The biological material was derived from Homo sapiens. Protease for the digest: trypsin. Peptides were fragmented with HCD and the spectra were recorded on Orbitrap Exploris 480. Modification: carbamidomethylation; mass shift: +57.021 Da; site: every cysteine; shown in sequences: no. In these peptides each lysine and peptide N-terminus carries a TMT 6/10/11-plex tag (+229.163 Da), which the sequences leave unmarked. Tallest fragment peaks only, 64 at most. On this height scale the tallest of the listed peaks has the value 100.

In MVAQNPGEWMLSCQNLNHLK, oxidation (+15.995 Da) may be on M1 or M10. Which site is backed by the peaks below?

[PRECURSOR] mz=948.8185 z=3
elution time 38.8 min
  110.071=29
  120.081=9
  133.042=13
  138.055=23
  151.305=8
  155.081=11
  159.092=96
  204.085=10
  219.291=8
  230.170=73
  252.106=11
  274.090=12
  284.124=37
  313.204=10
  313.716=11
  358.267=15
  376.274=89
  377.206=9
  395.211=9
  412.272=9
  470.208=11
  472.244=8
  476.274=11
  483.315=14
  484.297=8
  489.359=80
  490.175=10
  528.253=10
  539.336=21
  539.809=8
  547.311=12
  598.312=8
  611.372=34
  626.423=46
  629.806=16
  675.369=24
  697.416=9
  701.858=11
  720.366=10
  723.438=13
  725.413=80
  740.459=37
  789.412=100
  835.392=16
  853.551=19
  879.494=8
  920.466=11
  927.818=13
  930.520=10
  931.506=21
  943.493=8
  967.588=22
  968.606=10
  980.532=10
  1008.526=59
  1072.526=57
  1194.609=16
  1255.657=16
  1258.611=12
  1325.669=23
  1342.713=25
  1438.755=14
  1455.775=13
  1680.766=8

The answer is M1, corresponding to M(+15.99)VAQNPGEWMLSCQNLNHLK. b4 at 675.369, b5 at 789.412 and b8 at 1072.526 will fit M1 but will not fit M10.

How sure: 99%
Identified fragments: y1 (376.274); y2 (489.359); y3 (626.423); y3 2+ (313.716); y4 (740.459); y5 (853.551); y6 (967.588); y6 2+ (484.297); y9 (1342.713); y10 (1455.775); b1 (377.206); b2 (476.274); b3 (547.311); b4 (675.369); b5 (789.412); b7 (943.493); b8 (1072.526); b9 (1258.611); y1-H2O (358.267); y4-NH3 (723.438); y7-NH3 2+ (539.809); y9-NH3 (1325.669); y10-NH3 (1438.755); b2-CH4SO (412.272); b3-CH4SO (483.315); b4-CH4SO (611.372); b5-CH4SO (725.413); b8-CH4SO (1008.526); b9-CH4SO (1194.609); int PG (155.081); int PGE (284.124); Imm-H (110.071); Imm-C(cam) (133.042); Imm-W (159.092); whole tag (230.170)